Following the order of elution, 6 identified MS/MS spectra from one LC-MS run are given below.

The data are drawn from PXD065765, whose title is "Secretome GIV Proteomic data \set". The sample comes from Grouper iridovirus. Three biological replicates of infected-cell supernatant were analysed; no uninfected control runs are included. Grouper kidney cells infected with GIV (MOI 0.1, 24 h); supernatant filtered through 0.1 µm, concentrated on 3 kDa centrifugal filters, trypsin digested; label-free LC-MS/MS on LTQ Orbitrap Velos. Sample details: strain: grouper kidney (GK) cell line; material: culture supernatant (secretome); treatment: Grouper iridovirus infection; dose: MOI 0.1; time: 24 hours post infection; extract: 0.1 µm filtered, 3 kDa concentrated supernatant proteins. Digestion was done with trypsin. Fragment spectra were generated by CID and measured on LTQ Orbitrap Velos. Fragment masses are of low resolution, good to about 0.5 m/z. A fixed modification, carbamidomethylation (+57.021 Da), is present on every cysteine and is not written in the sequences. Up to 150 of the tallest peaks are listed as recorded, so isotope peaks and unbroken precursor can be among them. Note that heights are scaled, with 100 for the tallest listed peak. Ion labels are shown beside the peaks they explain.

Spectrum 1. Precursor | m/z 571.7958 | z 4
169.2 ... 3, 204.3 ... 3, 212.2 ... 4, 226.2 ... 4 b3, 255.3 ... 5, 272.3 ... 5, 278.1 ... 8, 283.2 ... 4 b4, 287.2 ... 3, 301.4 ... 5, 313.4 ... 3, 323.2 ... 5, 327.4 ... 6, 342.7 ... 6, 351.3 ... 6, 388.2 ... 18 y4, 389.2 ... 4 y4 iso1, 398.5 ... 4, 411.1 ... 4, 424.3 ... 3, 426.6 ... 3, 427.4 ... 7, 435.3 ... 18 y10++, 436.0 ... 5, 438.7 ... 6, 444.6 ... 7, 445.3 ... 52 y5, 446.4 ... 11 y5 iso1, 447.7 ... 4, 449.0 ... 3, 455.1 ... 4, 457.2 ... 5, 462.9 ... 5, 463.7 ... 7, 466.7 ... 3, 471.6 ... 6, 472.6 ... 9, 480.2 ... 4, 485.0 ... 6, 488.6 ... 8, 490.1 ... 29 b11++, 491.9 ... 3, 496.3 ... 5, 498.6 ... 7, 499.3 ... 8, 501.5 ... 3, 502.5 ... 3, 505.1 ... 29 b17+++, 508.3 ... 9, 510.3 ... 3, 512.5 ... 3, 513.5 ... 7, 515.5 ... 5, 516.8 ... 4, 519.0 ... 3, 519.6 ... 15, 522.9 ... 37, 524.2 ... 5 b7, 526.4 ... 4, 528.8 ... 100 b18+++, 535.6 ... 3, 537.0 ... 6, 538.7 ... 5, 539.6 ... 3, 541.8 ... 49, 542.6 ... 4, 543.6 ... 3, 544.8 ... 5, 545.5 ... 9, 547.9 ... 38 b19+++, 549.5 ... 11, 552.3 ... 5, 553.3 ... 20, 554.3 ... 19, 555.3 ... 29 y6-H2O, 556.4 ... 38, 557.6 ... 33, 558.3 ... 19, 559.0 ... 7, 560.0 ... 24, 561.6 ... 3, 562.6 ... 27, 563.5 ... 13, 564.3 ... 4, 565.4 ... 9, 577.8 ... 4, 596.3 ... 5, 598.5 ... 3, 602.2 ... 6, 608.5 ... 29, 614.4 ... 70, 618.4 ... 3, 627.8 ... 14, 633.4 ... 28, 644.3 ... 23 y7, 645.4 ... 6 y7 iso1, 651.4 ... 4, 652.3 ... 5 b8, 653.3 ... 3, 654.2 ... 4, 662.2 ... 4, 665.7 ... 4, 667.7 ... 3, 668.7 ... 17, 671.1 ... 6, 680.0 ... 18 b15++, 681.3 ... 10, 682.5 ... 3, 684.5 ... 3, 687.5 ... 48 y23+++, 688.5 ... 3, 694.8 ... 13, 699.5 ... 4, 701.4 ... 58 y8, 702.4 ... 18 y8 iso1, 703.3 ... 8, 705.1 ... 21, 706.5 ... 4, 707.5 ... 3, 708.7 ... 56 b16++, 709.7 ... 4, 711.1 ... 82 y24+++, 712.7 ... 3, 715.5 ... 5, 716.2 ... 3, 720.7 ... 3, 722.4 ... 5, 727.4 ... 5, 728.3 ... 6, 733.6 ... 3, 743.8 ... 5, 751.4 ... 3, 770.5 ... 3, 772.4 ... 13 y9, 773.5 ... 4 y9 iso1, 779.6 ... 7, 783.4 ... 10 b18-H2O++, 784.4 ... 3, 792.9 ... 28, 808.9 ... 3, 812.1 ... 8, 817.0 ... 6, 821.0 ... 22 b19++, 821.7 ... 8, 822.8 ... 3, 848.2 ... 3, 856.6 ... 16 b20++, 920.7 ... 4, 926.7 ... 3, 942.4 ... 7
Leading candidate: GPAGPSGKPTKPAPDGPAGAQGPSGK
Match confidence: high, 99%
From protein: Collagen-like protein (GIV21, Q5GAJ5); Position in protein: 53-78; Taxon: Grouper iridovirus

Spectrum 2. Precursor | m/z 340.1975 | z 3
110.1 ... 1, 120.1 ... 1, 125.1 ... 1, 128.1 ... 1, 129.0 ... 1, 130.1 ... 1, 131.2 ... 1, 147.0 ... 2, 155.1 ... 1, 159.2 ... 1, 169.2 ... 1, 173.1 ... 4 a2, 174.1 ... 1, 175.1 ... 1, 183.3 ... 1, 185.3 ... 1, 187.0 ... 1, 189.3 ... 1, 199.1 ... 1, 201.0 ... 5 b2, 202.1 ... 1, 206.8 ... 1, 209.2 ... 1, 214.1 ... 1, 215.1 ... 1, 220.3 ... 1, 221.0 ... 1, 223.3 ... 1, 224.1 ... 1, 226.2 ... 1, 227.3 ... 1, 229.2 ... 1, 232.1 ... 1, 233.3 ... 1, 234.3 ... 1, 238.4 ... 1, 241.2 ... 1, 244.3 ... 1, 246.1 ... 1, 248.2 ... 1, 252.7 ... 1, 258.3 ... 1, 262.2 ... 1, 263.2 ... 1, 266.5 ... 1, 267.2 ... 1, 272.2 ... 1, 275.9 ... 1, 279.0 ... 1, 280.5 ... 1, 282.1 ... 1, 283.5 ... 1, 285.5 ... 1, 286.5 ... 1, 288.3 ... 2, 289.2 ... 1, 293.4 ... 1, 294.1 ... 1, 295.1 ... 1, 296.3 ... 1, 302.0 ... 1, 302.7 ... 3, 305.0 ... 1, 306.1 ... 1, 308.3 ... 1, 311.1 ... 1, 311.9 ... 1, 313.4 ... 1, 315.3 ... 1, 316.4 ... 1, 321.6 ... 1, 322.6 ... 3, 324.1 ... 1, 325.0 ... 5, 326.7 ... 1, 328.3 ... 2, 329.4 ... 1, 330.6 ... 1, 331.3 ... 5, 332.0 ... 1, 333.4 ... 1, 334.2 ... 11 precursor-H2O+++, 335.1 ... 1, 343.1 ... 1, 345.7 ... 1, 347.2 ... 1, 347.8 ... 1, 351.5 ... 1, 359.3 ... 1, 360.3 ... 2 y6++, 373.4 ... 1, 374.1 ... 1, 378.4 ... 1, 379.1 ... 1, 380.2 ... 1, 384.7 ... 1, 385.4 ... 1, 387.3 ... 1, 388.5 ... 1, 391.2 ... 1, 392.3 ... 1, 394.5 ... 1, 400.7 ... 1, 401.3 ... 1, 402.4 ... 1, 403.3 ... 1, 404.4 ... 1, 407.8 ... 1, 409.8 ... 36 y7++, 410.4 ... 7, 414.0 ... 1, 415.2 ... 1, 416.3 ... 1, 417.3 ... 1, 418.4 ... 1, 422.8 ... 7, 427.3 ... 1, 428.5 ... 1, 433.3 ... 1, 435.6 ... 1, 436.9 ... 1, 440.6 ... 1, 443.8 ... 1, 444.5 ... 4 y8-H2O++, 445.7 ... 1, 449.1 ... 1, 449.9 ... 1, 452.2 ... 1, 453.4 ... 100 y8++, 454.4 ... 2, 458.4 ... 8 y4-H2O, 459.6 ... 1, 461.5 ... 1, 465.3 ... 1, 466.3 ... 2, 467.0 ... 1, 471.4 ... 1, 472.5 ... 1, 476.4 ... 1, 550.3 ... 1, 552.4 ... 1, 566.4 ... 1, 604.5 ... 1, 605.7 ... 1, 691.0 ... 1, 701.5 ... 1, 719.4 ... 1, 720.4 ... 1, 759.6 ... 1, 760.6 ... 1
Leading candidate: ISVDKETVK
Match confidence: high, 99%
From protein: Ig-like domain-containing protein (GIV14, Q5GAK2); Position in protein: 128-136; Taxon: Grouper iridovirus

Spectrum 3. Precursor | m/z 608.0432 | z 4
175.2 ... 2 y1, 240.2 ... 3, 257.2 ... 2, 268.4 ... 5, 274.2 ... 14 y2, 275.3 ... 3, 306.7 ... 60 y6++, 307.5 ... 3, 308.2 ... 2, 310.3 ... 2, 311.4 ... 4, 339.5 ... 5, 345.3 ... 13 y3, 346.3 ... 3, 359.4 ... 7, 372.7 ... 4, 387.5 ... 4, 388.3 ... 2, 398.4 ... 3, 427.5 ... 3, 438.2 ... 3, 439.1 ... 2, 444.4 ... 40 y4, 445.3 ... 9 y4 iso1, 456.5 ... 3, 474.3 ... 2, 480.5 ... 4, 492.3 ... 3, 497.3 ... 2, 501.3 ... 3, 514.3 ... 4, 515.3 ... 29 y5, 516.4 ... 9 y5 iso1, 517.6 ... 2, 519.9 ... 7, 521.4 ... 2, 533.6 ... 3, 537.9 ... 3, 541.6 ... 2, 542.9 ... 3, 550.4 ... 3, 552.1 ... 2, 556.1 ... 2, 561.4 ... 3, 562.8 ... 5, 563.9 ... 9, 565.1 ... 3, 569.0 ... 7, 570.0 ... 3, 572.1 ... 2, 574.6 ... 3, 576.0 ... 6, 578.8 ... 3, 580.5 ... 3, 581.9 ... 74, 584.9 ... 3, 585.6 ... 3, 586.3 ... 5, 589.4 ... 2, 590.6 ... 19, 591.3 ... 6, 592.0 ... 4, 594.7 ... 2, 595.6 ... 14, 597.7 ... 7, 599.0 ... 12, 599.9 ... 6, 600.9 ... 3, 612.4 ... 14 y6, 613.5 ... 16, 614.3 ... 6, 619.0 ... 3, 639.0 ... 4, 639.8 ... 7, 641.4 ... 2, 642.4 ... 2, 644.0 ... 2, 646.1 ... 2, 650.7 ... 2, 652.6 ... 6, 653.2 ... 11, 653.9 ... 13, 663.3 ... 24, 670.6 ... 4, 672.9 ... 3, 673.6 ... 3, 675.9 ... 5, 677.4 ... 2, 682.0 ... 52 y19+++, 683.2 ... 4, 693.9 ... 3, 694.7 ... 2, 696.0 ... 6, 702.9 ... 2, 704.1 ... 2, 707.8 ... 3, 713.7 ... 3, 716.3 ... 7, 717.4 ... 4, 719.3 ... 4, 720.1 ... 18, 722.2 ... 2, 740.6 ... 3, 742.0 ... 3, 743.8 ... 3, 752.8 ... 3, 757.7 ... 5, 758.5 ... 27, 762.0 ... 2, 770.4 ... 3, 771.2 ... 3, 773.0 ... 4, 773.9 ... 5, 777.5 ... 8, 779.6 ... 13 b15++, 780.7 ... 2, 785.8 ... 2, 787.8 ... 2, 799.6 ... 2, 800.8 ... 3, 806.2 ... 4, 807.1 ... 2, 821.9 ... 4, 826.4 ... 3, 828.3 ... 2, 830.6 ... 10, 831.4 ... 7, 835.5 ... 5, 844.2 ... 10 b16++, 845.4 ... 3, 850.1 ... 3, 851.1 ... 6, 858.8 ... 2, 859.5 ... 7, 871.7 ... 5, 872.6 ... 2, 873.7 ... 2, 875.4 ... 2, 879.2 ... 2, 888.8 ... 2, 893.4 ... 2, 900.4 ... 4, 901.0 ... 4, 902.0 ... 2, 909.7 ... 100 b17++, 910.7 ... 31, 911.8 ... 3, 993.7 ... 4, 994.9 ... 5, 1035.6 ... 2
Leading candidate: TGDISGCKGAHEKTDEMPAVAVR
Match confidence: high, 99%
From protein: Sema domain-containing protein (GIV87, Q5GAC9); Position in protein: 477-499; Taxon: Grouper iridovirus

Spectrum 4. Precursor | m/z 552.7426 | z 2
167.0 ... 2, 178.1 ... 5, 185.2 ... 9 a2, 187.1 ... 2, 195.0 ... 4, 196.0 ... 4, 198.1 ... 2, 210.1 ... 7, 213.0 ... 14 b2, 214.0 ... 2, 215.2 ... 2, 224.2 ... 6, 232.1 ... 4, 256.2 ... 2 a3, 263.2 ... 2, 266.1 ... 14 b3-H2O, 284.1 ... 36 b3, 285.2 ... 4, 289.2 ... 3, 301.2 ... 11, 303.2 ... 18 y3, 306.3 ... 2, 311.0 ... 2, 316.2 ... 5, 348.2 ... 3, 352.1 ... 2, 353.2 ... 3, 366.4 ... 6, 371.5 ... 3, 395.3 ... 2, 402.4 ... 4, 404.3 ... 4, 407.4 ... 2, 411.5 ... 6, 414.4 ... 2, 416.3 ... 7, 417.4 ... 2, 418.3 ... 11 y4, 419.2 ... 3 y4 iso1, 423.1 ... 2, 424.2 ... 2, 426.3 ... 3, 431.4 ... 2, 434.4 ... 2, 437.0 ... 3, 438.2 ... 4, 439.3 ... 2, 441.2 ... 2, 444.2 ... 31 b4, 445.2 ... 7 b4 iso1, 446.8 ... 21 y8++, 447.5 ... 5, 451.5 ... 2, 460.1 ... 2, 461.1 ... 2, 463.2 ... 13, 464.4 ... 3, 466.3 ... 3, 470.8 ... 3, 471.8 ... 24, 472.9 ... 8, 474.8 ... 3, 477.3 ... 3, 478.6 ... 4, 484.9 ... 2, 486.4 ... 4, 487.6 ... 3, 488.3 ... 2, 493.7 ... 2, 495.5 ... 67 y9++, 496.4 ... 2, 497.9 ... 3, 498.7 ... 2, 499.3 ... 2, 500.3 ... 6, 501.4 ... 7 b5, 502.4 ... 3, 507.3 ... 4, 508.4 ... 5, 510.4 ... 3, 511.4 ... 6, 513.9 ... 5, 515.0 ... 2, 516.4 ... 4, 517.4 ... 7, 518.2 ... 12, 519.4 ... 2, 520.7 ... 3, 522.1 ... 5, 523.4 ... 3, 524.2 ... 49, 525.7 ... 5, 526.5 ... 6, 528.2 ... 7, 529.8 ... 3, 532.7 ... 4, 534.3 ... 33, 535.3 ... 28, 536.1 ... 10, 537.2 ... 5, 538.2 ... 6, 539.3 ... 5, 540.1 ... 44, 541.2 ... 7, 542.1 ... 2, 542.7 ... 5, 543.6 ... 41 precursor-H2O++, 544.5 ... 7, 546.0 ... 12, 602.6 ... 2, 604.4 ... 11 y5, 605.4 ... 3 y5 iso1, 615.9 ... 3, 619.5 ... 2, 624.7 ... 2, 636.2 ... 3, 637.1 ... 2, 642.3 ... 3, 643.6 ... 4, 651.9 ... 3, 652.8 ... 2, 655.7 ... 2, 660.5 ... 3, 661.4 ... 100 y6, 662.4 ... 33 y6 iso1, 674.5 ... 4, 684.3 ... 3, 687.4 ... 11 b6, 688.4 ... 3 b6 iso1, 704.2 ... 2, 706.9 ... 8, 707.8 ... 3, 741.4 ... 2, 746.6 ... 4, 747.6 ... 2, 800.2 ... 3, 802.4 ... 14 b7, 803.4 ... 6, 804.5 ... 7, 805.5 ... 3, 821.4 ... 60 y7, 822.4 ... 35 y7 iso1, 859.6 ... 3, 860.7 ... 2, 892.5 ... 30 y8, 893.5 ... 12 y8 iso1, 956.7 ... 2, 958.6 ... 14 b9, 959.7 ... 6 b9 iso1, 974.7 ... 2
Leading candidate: DPACGWDGVK
Match confidence: high, 99%
From protein: Sema domain-containing protein (GIV87, Q5GAC9); Position in protein: 457-466; Taxon: Grouper iridovirus

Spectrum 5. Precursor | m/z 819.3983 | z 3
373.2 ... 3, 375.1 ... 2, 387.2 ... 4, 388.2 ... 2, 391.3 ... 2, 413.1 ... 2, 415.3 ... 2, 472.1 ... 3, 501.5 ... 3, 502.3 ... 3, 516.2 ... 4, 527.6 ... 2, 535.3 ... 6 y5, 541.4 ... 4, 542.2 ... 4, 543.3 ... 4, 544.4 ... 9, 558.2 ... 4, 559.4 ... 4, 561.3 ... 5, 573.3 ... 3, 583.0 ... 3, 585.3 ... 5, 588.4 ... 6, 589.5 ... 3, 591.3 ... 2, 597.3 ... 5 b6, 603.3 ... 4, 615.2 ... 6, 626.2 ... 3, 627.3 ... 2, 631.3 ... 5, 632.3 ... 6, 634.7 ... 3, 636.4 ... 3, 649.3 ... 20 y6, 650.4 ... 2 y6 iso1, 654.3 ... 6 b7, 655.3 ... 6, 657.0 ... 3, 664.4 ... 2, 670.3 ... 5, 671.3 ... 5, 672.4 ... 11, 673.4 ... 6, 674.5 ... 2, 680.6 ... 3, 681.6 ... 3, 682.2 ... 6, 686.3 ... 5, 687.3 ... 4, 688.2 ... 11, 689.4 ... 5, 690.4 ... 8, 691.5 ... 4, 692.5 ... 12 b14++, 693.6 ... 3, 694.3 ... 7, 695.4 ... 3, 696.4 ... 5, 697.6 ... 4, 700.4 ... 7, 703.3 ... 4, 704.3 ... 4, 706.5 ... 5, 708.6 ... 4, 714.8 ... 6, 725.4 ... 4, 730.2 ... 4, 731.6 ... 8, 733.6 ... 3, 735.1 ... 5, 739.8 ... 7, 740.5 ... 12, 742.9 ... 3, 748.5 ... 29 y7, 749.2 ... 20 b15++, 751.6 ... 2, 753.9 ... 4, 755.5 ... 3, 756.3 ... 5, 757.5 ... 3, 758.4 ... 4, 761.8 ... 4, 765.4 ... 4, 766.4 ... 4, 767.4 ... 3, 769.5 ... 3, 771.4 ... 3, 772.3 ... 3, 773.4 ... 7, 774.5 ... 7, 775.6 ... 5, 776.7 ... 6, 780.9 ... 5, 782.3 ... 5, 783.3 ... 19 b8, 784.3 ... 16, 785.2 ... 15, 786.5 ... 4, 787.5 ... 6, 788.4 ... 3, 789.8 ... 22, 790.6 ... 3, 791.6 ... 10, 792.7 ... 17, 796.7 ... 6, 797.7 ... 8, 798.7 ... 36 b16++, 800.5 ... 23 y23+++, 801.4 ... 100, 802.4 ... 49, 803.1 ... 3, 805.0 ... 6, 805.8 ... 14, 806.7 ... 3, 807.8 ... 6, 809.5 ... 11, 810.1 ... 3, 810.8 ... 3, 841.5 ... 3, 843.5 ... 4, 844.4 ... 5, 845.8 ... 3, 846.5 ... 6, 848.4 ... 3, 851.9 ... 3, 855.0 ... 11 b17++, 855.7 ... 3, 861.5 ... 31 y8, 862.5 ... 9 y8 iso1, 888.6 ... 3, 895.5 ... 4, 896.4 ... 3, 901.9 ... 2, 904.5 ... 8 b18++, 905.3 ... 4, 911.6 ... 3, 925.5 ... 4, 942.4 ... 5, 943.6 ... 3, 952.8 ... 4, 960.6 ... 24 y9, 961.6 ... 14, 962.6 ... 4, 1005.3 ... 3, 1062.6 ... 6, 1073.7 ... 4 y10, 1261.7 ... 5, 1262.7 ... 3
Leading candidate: GQEGPKGEQGDANDIVIVNSDGTR
Match confidence: high, 99%
From protein: Collagen-like protein (GIV21, Q5GAJ5); Position in protein: 150-173; Taxon: Grouper iridovirus

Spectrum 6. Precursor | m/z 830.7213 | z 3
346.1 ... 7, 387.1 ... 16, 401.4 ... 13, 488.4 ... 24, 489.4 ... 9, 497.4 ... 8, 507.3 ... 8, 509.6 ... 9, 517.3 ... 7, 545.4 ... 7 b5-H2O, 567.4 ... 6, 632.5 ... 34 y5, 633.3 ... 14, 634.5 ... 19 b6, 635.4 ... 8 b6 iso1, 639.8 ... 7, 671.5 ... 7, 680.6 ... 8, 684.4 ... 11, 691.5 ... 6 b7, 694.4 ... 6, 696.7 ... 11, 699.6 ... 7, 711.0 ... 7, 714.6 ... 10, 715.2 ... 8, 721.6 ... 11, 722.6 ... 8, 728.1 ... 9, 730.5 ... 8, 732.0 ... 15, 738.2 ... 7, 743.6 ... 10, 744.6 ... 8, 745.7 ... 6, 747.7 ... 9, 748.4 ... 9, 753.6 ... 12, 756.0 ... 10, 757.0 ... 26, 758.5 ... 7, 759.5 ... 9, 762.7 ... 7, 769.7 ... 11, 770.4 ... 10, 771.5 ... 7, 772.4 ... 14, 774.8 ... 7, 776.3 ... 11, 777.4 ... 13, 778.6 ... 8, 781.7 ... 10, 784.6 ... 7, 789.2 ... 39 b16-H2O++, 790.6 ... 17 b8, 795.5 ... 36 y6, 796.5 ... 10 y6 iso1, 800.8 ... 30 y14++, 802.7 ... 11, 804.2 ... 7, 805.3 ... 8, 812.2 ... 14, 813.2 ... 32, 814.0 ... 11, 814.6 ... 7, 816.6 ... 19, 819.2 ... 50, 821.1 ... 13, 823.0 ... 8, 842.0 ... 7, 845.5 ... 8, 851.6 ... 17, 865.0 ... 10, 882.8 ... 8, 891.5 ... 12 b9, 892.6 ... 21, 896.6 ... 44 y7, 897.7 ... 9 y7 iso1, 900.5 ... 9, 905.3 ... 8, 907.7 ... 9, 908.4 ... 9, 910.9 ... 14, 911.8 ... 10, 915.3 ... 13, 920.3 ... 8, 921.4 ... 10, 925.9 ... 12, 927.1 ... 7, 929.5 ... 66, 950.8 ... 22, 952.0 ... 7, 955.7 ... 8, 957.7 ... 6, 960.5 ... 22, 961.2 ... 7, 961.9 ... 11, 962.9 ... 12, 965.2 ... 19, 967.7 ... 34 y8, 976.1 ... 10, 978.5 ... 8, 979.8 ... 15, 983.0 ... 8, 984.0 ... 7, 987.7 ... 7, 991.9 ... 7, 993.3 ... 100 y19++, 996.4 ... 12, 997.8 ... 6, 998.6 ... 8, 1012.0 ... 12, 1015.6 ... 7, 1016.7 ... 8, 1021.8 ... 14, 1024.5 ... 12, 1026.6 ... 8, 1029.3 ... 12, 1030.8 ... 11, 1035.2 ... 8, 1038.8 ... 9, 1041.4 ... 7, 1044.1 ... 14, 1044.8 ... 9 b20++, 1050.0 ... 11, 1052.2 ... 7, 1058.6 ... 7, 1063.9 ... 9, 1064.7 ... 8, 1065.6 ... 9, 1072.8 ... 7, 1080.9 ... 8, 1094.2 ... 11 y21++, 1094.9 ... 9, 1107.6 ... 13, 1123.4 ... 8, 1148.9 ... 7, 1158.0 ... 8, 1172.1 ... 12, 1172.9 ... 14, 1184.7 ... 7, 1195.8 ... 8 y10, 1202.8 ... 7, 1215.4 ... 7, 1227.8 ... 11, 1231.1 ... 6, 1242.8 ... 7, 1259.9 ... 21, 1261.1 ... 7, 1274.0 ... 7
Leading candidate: (ac)-TCTTGAGVTSGFIDLATYDNLDR
Match confidence: high, 99%